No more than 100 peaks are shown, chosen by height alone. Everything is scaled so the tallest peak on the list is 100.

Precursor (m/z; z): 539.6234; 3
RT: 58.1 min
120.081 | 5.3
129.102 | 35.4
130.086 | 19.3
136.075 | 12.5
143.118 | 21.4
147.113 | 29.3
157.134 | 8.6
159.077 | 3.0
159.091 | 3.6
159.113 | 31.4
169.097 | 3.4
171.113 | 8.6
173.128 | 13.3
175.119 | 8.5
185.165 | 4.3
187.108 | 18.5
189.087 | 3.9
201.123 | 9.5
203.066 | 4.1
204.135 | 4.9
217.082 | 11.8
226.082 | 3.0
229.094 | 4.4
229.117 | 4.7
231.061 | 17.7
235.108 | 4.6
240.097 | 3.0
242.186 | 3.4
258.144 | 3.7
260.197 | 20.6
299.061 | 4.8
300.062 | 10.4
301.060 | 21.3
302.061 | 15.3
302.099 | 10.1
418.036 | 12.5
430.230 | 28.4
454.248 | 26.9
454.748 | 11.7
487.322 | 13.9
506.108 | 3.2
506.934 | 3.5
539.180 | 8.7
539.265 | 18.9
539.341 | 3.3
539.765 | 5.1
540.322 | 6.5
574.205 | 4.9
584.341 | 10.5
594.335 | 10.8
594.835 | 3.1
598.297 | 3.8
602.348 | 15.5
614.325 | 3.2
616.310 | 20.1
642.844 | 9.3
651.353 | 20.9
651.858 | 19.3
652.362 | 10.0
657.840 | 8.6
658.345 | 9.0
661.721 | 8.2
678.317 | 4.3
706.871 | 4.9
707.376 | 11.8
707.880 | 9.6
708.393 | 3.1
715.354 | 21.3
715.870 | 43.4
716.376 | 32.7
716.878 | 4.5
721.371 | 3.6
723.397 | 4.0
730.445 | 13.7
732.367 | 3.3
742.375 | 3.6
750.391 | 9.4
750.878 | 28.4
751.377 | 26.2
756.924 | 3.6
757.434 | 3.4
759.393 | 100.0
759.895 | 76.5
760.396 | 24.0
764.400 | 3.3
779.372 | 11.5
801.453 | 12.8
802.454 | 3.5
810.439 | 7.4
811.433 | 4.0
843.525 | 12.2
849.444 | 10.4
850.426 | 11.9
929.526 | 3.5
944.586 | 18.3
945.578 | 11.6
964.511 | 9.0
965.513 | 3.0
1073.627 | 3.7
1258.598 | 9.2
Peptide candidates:
* VSENNETIKDNILK, 0.99
PTMs: none; Calculated monoisotopic mass: 1615.8417 Da; Error: +4.1 ppm; Explained intensity: 55%; Bonds covered: 12 of 13; Taxon: Homo sapiens; Order not fixed by the main ion series: N11-I12
Matched peaks:
- 129.10: y1-H2O+
- 130.09: y1-NH3+
- 147.11: y1+
- 159.11: a2+
- 169.10: b2-H2O+
- 187.11: b2+
- 189.09: int(SE-CO)
- 217.08: int(SE)
- 229.09: int(NN)
- 242.19: y2-H2O+
- 260.20: y2+
- 487.32: y4+
- 584.34: y5-H2O+
- 594.34: y10++
- 594.84: y10++ 13C
- 602.35: y5+
- 642.84: y11-NH3++
- 651.35: y11++
- 651.86: y11++ 13C
- 652.36: y11++ 13C2
- 706.87: y12-H2O++
- 715.87: y12++
- 716.38: y12++ 13C
- 716.88: y12++ 13C2
- 730.45: y6+
- 750.39: y13-H2O++
- 750.88: y13-NH3++
- 751.38: y13-NH3++ 13C
- 759.39: y13++
- 759.90: y13++ 13C
- 760.40: y13++ 13C2
- 843.53: y7+
- 944.59: y8+
- 1073.63: y9+

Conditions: The sample derives from Homo sapiens. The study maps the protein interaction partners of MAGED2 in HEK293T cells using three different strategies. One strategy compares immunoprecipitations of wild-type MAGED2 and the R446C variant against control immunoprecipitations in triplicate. Sample conditions: strain: HEK293T; material: cells. enzyme=trypsin. These are HCD spectra.